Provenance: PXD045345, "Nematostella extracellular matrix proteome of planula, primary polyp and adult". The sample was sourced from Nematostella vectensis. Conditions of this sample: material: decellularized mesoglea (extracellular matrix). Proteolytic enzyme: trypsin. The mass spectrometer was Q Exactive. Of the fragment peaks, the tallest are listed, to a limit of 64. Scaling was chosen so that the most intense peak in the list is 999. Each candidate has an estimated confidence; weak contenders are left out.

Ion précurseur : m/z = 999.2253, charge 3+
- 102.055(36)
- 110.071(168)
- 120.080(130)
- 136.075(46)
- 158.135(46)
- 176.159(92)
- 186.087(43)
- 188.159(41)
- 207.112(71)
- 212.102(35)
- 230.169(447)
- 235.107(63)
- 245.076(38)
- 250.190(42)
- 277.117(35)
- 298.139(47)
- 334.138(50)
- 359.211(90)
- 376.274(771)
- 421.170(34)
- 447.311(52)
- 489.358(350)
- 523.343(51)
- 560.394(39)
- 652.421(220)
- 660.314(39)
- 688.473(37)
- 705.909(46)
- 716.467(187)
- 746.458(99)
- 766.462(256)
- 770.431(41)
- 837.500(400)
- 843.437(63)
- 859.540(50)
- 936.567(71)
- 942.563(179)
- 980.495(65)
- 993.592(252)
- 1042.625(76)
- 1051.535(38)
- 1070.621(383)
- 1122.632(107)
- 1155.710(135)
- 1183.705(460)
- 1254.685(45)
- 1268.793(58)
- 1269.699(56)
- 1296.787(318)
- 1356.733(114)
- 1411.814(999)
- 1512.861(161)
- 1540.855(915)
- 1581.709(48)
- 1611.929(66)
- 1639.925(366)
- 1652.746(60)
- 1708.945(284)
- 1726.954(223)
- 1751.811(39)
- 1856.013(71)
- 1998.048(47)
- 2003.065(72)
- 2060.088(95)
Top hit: [+229.1629]-EK[+229.1629]PEQLLDEVSFEGVANYIK[+229.1629], confident
Modifications: a TMT 6/10/11-plex tag on the N-terminus, a TMT 6/10/11-plex tag on K2 and a TMT 6/10/11-plex tag on K20
Elemental formula: C128[13C]12H222N27[15N]3O41
Theoretical neutral mass: 2994.6522 Da
Error: +0.6 ppm
Cleavages seen: 18 of 19
Source protein: NAD-dependent protein deacetylase (NEMVEDRAFT_v1g228435, A7RNW2)
Location: 19-38
Organism: Nematostella vectensis
Observed mass: 2994.654 Da
Peak identities: 102.055: immonium E; 120.080: immonium F; 136.075: immonium Y; 186.087: AN internal; 207.112: SF-CO internal; 230.169: whole tag; 235.107: SF internal; 245.076: DE internal; 277.117: FE internal; 334.138: FEG internal; 359.211: b1; 376.274: y1; 421.170: SFEG internal; 489.358: y2; 652.421: y3; 688.473: a2; 716.467: b2; 766.462: y4; 837.500: y5; 936.567: y6; 942.563: b4; 993.592: y7; 1042.625: a5; 1070.621: b5; 1122.632: y8; 1155.710: a6; 1183.705: b6; 1268.793: a7; 1269.699: y9; 1296.787: b7; 1356.733: y10; 1411.814: b8; 1512.861: a9; 1540.855: b9; 1611.929: a10; 1639.925: b10; 1708.945: b11-H2O; 1726.954: b11; 1856.013: b12-H2O; 2003.065: b13; 2060.088: b14